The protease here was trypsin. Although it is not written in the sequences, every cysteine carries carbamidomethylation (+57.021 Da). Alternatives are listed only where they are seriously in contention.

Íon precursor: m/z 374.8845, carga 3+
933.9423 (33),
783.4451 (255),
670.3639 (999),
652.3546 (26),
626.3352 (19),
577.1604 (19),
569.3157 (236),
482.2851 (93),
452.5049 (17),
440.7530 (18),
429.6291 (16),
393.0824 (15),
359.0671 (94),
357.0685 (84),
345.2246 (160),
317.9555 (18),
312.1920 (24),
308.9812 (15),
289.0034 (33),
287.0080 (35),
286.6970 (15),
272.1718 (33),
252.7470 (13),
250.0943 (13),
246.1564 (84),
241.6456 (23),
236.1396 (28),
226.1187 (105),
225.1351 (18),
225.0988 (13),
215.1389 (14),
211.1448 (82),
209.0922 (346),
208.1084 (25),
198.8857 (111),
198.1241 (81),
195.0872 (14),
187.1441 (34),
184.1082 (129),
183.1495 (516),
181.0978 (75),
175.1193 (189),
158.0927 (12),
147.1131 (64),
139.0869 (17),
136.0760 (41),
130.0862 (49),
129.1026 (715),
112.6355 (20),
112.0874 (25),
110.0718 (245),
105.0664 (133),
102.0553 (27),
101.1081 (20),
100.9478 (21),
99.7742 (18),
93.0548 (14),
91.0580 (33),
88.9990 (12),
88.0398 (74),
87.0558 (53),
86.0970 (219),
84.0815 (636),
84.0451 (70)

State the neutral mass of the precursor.
That works out to 1121.632 Da: (m/z − 1.00728) × 3.

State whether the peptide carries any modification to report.
No.

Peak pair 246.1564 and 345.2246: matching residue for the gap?
The interval measures 99.0682 and matches valine (V), residue mass 99.0684.

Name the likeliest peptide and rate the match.
NKPITSHVAR
How sure: 0.98

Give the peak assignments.
- immonium K-NH3, 84.0815
- immonium L/I, 86.0970
- a1, 87.0558
- immonium K, 101.1081
- immonium H, 110.0718
- immonium R-NH3, 112.0874
- y1-NH3, 158.0927
- y1, 175.1193
- int. PI-CO, 183.1495
- int. IT-CO, 187.1441
- int. PI, 211.1448
- int. IT, 215.1389
- int. SH, 225.0988
- b2-H2O, 225.1351
- b2-NH3, 226.1187
- y4^2, 241.6456
- y2, 246.1564
- int. PIT, 312.1920
- y3, 345.2246
- y8^2, 440.7530
- y4, 482.2851
- y5, 569.3157
- y6-H2O, 652.3546
- y6, 670.3639
- y7, 783.4451

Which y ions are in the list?
y1, y2, y3, y4, y5, y6, y7 and y8.

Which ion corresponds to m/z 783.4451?
m/z 783.4451 represents y7, namely the last 7 residues (ITSHVAR), charge 1+.